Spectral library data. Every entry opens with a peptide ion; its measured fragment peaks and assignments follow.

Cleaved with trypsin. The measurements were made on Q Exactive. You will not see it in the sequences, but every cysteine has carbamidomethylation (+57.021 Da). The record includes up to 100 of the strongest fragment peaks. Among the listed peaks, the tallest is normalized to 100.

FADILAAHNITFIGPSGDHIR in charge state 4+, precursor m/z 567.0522
157.133 4
159.092 9
159.113 10
169.134 5
171.114 17
173.129 4
175.120 25 y1
185.165 4
187.072 5
187.109 4
191.119 42 a2
200.140 4
201.087 4
201.125 24
210.026 21
216.001 14
217.138 30
219.114 25 b2
228.135 5
229.119 11
230.077 5
233.165 6
234.010 4
242.151 5
244.165 6
245.133 10
246.182 5
247.973 10
249.123 5
249.989 32
265.984 11
267.999 27
281.962 23
299.972 11
300.918 4
302.914 19
323.973 5
334.140 24 b3
337.061 5
337.169 4
347.972 100
348.013 4
373.954 36
377.927 4
390.980 13
391.204 40 y7²⁺
391.962 62
409.972 17
410.709 4 y8-H2O²⁺
419.713 33 y8²⁺
425.264 17 y3
431.977 4
448.229 5
455.264 9
493.573 4
509.778 5
520.919 38
522.984 21
556.315 11
572.286 4
584.985 5
590.306 4
597.313 11 y5
600.308 6 y11²⁺
614.302 4
617.330 16
622.345 15
655.953 11
661.315 10
668.832 4
673.695 5
673.875 5
674.030 11
682.828 5
684.339 24 y6
703.389 5
704.829 6
716.402 5
723.638 5
749.363 5
757.877 5
765.937 4
781.401 46 y7
805.396 4
806.420 5
838.419 90 y8
868.466 4
883.435 4
894.981 4
931.508 13
932.497 4
944.518 4
949.511 4
951.508 14 y9
983.974 5
1078.553 9
1096.584 11
1098.573 5 y10
1149.621 5 b11-H2O
1167.621 5 b11
Match confidence: 99%